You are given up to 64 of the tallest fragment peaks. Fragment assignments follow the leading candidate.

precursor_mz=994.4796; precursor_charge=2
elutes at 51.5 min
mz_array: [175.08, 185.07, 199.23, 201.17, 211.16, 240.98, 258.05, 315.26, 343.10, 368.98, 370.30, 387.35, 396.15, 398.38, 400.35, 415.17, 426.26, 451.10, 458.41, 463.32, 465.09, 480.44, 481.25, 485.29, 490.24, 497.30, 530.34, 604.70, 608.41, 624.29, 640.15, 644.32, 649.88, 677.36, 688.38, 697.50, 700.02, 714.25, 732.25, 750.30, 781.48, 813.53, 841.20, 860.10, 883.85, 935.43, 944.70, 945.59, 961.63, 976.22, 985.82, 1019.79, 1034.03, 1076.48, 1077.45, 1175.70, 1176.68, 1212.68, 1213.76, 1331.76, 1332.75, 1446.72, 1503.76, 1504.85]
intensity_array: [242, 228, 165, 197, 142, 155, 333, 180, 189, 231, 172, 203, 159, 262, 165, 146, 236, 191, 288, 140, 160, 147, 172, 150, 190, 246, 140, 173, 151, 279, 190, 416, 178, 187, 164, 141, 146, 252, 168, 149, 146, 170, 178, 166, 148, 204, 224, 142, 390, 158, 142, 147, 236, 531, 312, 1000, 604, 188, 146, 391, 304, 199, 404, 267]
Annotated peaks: 175.08 (y1 +R), 387.35 (y3 +VL), 458.41 (y4 +A), 644.32 (y5 +W), 961.63 (y8 +AMD), 1076.48 (y9 +D), 1175.70 (y10 +V), 1331.76 (y12 +GV), 1446.72 (y13 +D), 1503.76 (y14 +G), 258.05 (b3 +AAD), 485.29 (b5 +LN), 714.25 (b8 +GDG), 813.53 (b9 +V), 370.30 (y3-NH3), 640.15 (b7-NH3), 697.50 (b8-NH3), 1212.68 (b13-NH3), 343.10 (a4), 985.82 (parent-H2O²⁺), 1077.45 (y9 isotope), 1176.68 (y10 isotope), 1213.76 (b13-NH3 isotope), 1332.75 (y12 isotope), 1504.85 (y14 isotope)
Match: AADLNGDGVVDAMDWAVLR
Certainty: 99%
Also possible: nothing close
PTMs: none
Formula: C85H134N24O29S
Monoisotopic mass: 1986.9469 Da
Precursor mass error: -1.1 ppm
Matched intensity: 52%
Backbone bonds with an ion: 12 of 18
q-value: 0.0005
Organism: Ruminiclostridium cellulolyticum
Neutral mass: 1986.945 Da
Order not shown by the fragments: A1-D3, L4-N5, A12-D14, V17-L18

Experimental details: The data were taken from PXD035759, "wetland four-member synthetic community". Experimental condition: organism: Ruminiclostridium cellulolyticum + Desulfovibrio vulgaris + Methanospirillum hungatei + Methanosaeta concilii; strain: H10 + Hildenborough + JF-1 + GP6; material: cells (quad-culture cell pellet); medium: modified VM medium with 10 g/L cellulose. Peptides were generated by digestion with trypsin. Instrument used: LTQ Orbitrap Elite. Fragmentation used: HCD. Fragment masses are of low resolution, good to about 0.5 m/z.